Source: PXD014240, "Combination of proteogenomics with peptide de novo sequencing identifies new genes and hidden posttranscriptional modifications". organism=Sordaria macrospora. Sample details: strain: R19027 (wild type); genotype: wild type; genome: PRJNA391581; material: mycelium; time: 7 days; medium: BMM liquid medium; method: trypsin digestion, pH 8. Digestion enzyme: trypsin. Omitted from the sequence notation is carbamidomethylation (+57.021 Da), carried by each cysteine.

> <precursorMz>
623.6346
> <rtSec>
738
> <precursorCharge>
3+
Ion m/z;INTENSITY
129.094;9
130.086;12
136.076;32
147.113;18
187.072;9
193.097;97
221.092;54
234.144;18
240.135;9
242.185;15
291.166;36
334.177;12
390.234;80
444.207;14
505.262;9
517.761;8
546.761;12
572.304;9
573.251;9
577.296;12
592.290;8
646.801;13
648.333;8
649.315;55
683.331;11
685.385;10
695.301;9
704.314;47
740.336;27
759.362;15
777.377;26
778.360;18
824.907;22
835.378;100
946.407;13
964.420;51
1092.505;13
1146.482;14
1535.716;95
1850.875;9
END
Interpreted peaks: y1 at 147.113, y2 at 234.144, y3 at 291.166, y4 at 390.234, y5 at 505.262, y6 at 592.290, y7 at 649.315, y8 at 778.360, y9 at 835.378, y10 at 964.420, y11 at 1092.505, y11^2+ at 546.761, y13^2+ at 646.801, y14^2+ at 704.314, y15 at 1535.716, y16^2+ at 824.907, b2 at 221.092, b3 at 334.177, b5 at 577.296, b6 at 648.333, b7 at 777.377, b9^2+ at 517.761, b14^2+ at 740.336, y1-NH3 at 130.086, y10-H2O at 946.407, b7-H2O at 759.362, a2 at 193.097, DA internal at 187.072, LK internal at 242.185, KDAE internal at 444.207, imm. Y at 136.076
Call: GYLKDAEKEGEGSDVGSK
Confidence: secure, 99%
Other candidates: none found
PTMs: none
Formula: C78H125N21O32
Calculated monoisotopic mass: 1867.8800 Da
Mass error: +1.1 ppm
Intensity explained: 91%
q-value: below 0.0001
Protein's organism: Sordaria macrospora
Precursor neutral mass: 1867.882 Da
Order not shown by the fragments: G1-Y2